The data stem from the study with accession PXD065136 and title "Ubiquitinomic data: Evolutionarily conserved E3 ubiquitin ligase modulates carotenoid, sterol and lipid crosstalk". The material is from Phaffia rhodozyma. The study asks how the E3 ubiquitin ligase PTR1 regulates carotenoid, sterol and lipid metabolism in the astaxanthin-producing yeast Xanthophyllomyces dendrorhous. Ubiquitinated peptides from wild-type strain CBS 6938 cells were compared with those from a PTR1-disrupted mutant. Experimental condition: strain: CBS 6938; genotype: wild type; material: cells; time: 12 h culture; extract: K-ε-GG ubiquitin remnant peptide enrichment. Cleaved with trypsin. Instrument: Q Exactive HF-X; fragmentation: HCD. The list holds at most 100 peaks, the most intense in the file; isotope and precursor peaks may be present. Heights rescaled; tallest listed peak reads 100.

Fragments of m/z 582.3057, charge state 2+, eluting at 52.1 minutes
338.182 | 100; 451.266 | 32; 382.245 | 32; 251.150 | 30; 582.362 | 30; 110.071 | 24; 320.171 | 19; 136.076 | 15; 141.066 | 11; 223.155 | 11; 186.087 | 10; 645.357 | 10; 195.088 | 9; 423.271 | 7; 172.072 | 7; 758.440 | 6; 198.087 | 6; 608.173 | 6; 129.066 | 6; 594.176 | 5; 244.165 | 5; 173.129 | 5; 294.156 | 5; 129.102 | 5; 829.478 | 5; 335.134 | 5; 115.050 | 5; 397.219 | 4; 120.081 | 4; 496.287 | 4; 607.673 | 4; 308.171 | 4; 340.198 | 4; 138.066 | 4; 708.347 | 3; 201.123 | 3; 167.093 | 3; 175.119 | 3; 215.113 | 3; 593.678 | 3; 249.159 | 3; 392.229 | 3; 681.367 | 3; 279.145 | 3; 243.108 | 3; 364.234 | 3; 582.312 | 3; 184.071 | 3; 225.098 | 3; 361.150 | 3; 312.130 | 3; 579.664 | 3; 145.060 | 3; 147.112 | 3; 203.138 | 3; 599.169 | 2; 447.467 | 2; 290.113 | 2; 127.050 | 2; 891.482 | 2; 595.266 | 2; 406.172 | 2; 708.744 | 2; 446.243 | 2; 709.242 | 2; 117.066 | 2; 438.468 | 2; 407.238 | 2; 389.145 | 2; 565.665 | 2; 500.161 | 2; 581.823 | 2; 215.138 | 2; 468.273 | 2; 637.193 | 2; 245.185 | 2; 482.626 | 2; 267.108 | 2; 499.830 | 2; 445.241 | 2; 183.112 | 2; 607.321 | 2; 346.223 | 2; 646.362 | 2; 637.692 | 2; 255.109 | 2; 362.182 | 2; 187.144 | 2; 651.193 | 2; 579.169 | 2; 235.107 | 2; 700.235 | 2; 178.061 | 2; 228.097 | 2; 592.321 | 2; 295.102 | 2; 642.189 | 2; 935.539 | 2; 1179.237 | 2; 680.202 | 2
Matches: {"GNYAISLSNPK": "very likely"}
Mods: none
Formula: C51H82N14O17
Bond coverage: 7 of 10
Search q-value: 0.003
Protein match: Phenylalanine--tRNA ligase beta subunit (A0A0F7SK82)
Organism: Phaffia rhodozyma
Observed mass: 1162.597 Da
Termini: one end was not made by the enzyme
Residues whose order the peaks leave open: G1-N2, S6-L7, S8-N9
Interpreted peaks: 136.08 Y immonium, 645.36 y6, 172.07 b2, 758.44 y7, 244.17 y2, 129.10 y1-H2O, 829.48 y8, 335.13 b3, 340.20 y3-H2O, 147.11 y1, 406.17 b4, 389.15 b4-NH3, 445.24 y4, 646.36 y6 iso1